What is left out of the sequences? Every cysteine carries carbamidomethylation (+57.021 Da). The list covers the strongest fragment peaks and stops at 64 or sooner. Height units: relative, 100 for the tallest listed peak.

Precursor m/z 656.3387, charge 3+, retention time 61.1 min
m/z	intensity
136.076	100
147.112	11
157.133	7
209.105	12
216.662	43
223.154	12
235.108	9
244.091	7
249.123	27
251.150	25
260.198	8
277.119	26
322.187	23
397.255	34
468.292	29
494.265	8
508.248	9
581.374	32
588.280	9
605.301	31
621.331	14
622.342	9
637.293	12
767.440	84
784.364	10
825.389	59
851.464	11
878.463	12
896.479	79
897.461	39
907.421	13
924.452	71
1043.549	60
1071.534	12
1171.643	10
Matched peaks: 136.076 (immonium Y) | 147.112 (y1) | 209.105 (int. AH) | 223.154 (int. HI-CO) | 235.108 (int. YA) | 249.123 (int. FE-CO) | 251.150 (int. HI) | 260.198 (y2) | 277.119 (int. FE) | 322.187 (int. LAH) | 397.255 (y3) | 468.292 (y4) | 581.374 (y5) | 588.280 (b5-NH3) | 605.301 (b5) | 767.440 (y7) | 825.389 (b7) | 878.463 (y8-H2O) | 896.479 (y8) | 907.421 (b8-NH3) | 924.452 (b8) | 1043.549 (y9) | 1071.534 (b9)
Match: KYANQYGVFEGELAHIK
Probability: 99%
Next best: none found
Backbone bonds with an ion: 10 of 16
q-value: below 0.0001
Measured neutral mass: 1965.994 Da
Stretches of unproven order: K1-Q5, Y6-G7, G11-E12

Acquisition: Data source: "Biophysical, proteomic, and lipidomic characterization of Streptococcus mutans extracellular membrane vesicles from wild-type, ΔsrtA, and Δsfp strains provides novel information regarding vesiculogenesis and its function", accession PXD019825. The material is from Streptococcus mutans serotype C. Experimental condition: material: cytoplasmic membrane; medium: Terleckyj defined medium; genotype: srtA deletion. Digestion of the proteins employed trypsin. The spectra were recorded on Q Exactive HF.